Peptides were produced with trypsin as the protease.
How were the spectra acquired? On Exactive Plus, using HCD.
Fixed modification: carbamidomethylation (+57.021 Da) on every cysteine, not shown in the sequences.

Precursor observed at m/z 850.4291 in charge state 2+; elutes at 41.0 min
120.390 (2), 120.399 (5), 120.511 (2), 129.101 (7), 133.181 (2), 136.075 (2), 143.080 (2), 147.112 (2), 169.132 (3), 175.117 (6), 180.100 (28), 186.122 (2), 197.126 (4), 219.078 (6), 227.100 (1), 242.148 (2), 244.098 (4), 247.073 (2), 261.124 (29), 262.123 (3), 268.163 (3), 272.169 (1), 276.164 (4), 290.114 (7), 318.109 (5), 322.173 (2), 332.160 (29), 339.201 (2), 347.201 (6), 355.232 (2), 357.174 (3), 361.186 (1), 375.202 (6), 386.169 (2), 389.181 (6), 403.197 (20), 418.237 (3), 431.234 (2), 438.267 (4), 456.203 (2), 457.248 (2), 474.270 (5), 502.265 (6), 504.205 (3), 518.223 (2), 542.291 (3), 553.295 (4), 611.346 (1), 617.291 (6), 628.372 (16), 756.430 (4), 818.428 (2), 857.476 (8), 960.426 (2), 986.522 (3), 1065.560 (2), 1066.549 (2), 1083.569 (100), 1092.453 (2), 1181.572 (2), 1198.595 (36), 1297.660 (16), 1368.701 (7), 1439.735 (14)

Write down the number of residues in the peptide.
16 residues long.

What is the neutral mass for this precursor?
1698.844 Da; that is (m/z − 1.00728) times 2.

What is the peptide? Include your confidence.
LM[Oxidation]AAVDPETQPLAATR - 0.90

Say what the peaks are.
{"1083.57": "y10", "1198.60": "y11", "332.16": "b3", "261.12": "b2", "403.20": "b4", "628.37": "y6", "1297.66": "y12", "1439.74": "y14", "857.48": "y8", "1368.70": "y13", "290.11": "internal M[Oxidation]AA", "175.12": "y1", "219.08": "internal M[Oxidation]A", "502.27": "b5", "389.18": "internal M[Oxidation]AAV", "347.20": "y3", "617.29": "b6", "375.20": "a4", "474.27": "a5", "197.13": "b2-CH4SO", "553.30": "b6-CH4SO", "276.16": "y2", "438.27": "b5-CH4SO", "756.43": "y7", "268.16": "b3-CH4SO", "418.24": "y4", "357.17": "internal AAVD", "542.29": "y10++", "986.52": "y9", "1065.56": "y10-H2O", "1066.55": "y10-NH3", "242.15": "internal AAV", "818.43": "precursor-CH4SO++", "143.08": "internal AA", "339.20": "b4-CH4SO", "456.20": "internal PETQ", "1181.57": "y11-NH3", "611.35": "y6-NH3", "227.10": "internal PE"}

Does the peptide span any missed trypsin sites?
The peptide contains none.

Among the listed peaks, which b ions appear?
b2, b3, b4, b5 and b6.

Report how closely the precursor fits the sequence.
Calculated m/z: 850.4378; error: -10.2 ppm.

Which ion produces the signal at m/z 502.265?
m/z 502.265 is b5: the first 5 residues (LMAAV), charge 1+.